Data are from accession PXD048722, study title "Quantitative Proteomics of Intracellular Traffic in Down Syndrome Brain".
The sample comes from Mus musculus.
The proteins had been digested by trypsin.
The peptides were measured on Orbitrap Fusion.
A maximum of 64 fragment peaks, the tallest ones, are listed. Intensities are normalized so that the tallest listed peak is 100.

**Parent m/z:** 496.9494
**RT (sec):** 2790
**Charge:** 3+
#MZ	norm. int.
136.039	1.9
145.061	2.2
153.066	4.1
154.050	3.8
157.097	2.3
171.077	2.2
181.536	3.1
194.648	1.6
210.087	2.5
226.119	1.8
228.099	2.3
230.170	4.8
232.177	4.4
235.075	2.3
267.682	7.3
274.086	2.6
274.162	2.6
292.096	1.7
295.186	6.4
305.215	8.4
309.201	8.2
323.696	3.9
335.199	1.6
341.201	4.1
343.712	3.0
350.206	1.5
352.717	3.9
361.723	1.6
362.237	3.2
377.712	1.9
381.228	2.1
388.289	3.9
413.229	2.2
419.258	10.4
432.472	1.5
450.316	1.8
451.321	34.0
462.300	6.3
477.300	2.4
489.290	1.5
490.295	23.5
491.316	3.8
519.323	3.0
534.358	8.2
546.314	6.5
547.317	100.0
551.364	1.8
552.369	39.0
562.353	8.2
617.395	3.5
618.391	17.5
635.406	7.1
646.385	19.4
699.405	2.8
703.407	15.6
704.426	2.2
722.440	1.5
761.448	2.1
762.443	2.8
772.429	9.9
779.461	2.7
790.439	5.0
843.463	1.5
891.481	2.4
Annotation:
  547.317 b4
  552.369 y2
  451.321 y1
  490.295 b3
  646.385 b5
  618.391 a5
  703.407 b6
  419.258 b2
  772.429 b7-H2O
  305.215 intact tag
  534.358 y2-H2O
  267.682 y2-H2O++
  635.406 y3-CH4SO
  462.300 a3
  790.439 b7
  341.201 y3-H2O++
  362.237 b1
  519.323 a4
  762.443 a7
  699.405 y3
  779.461 y5-CH4SO
  274.086 int GSM(ox)-H2O
  157.097 int GV
  235.075 int SM(ox)
  145.061 int GS
  413.229 y5-H2O++
  292.096 int GSM(ox)
  722.440 y4-CH4SO
  843.463 y5
  350.206 y3++
Best match: (tmtpro)-GGAGVGSM(ox)TK(tmtpro)
Confidence in the match: 0.99
Molecular formula: C50[13C]14H111N13[15N]4O20S | Calculated mass: 1487.8263 Da | Mass error: +0.0 ppm | Matched intensity: 76% | Cleavages seen: 9 of 9 | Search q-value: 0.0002 | Species: Mus musculus | Stretches of unproven order: none